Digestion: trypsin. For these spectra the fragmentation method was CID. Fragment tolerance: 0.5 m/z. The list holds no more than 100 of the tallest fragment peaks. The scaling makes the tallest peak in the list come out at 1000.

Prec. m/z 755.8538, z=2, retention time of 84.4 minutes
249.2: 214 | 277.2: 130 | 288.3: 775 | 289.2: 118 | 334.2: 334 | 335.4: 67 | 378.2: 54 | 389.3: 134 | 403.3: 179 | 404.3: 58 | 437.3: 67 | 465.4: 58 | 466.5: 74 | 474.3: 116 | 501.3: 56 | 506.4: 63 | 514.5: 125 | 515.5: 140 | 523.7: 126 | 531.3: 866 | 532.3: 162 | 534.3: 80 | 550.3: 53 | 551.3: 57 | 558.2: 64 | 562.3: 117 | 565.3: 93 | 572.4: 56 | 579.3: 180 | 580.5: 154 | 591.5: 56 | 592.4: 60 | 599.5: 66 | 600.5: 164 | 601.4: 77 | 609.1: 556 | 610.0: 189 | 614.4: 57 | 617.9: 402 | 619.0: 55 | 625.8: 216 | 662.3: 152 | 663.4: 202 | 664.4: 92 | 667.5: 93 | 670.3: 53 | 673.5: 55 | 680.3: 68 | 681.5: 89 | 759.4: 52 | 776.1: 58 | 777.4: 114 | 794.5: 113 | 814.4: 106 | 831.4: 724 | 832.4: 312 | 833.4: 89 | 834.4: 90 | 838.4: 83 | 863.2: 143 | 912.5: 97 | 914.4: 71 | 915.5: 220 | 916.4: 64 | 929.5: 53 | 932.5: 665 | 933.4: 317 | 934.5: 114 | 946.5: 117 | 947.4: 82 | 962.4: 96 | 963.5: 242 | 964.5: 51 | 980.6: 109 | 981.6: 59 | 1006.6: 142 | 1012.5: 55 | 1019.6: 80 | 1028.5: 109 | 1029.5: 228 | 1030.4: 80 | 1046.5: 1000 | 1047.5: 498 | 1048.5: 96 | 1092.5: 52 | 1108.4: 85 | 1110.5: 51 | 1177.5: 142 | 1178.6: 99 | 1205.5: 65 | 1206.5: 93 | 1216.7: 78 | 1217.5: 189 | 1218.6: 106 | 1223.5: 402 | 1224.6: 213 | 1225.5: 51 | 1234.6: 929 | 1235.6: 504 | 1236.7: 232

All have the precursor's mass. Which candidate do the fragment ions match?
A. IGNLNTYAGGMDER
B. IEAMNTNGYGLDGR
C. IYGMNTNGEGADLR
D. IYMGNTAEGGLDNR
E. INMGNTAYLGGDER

It is C, IYGMNTNGEGADLR.

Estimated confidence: 0.99
What each peak is:
249.2	a2
277.2	b2
288.3	y2
334.2	b3
403.3	y3
404.3	y3 13C
437.3	a4
465.4	b4
474.3	y4
531.3	y5
532.3	y5 13C
551.3	a5
562.3	b5-NH3
579.3	b5
617.9	y12 2+
662.3	b6-H2O
663.4	b6-NH3
664.4	b6-NH3 13C
680.3	b6
777.4	b7-NH3
794.5	b7
814.4	y8-NH3
831.4	y8
832.4	y8 13C
834.4	b8-NH3
914.4	y9-H2O
932.5	y9
933.4	y9 13C
962.4	b9-H2O
963.5	b9-NH3
964.5	b9-NH3 13C
980.6	b9
981.6	b9 13C
1028.5	y10-H2O
1029.5	y10-NH3
1030.4	y10-NH3 13C
1046.5	y10
1047.5	y10 13C
1108.4	b11
1177.5	y11
1178.6	y11 13C
1205.5	b12-H2O
1206.5	b12-NH3
1216.7	y12-H2O
1217.5	y12-NH3
1218.6	y12-NH3 13C
1223.5	b12
1224.6	b12 13C
1234.6	y12
1235.6	y12 13C